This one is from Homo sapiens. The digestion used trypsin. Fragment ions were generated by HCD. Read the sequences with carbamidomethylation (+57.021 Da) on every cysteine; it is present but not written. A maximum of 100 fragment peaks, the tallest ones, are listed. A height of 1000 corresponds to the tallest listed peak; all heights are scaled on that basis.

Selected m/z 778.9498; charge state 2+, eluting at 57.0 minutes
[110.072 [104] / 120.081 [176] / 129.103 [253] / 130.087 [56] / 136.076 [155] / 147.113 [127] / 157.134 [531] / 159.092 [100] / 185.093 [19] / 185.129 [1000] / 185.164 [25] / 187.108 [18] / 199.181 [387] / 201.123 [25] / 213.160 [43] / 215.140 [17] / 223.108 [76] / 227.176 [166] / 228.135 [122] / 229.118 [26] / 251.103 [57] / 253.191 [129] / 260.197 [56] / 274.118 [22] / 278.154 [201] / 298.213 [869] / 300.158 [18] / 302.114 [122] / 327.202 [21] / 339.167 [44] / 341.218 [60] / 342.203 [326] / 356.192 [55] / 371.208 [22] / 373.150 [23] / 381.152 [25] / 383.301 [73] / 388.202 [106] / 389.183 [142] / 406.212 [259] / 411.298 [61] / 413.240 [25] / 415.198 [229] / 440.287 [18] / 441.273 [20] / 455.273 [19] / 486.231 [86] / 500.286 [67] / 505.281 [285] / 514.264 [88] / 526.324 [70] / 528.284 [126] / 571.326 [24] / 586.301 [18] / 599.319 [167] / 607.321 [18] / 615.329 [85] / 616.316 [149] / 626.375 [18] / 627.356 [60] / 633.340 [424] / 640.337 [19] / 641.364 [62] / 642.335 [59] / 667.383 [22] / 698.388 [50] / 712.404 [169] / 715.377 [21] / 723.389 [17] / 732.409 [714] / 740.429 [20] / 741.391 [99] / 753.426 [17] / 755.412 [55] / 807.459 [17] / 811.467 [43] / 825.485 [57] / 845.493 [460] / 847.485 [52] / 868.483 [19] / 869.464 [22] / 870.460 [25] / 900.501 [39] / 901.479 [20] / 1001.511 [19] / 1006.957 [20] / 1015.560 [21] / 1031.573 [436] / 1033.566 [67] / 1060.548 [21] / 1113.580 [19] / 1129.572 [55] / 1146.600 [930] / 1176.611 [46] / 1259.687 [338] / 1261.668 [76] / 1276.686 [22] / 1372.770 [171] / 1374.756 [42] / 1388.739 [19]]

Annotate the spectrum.
129.103 is y1-18; 130.087 is y1-17; 147.113 is y1; 157.134 is a2; 159.092 is W immonium; 185.129 is b2; 185.164 is LV-28 internal; 199.181 is IL-28 internal; 201.123 is ID-28 internal; 213.160 is LV internal; 227.176 is IL internal; 228.135 is VQ internal; 229.118 is ID internal; 274.118 is DW-28 internal; 278.154 is y2; 298.213 is b3; 302.114 is DW internal; 327.202 is VQV internal; 341.218 is LVQ internal; 342.203 is LID internal; 356.192 is QVQ internal; 383.301 is a4; 388.202 is y3-18; 389.183 is y3-17; 406.212 is y3; 411.298 is b4; 415.198 is IDW internal; 440.287 is LVQV internal; 505.281 is y4; 514.264 is DWLV internal; 526.324 is b5; 528.284 is LIDW internal; 616.316 is y5-17; 633.340 is y5; 712.404 is b6; 715.377 is y6-17; 732.409 is y6; 825.485 is b7; 845.493 is y7; 1031.573 is y8; 1129.572 is y9-17; 1146.600 is y9; 1259.687 is y10; 1372.770 is y11

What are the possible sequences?
AILIDWLVQVQMK
How sure: very strong

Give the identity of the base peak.
That peak, m/z 185.129, is b2: the first 2 residues (AI), charge 1+.

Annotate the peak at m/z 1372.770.
What appears at m/z 1372.770 is y11, namely the last 11 residues (LIDWLVQVQMK), charge 1+.